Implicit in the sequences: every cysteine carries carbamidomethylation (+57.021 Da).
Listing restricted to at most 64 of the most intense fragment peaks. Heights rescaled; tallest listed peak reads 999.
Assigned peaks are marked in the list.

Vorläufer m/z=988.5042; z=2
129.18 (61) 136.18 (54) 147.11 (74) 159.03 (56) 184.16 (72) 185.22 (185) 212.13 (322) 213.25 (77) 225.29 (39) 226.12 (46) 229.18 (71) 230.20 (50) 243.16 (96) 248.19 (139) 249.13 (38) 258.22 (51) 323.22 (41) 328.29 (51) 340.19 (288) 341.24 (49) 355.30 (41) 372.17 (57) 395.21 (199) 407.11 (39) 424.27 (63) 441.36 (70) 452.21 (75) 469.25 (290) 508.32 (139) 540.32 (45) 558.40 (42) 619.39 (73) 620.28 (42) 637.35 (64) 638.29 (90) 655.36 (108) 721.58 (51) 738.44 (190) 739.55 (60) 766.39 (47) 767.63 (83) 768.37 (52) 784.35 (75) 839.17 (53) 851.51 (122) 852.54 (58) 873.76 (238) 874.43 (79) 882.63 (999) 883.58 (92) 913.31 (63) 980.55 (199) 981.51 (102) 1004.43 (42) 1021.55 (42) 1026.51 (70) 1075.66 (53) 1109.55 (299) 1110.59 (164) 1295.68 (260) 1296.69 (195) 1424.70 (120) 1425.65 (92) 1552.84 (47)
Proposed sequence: no confident match

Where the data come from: Sample organism: Flavobacterium sp. 316. The study asks how rhizosphere Flavobacterium acquire phosphorus. The model strain Flavobacterium johnsoniae DSM2064 was grown in triplicate cultures in minimal medium with replete or deplete phosphate, and proteins were analysed by label-free shotgun proteomics. Experimental condition: strain: DSM2064 (UW101); treatment: phosphate replete; dose: 1.4 mM KH2PO4; medium: Minimal A medium with glucose. Protease used: trypsin. Spectrometer: Orbitrap Fusion ETD. The fragment scans are low resolution (about ±0.5 m/z).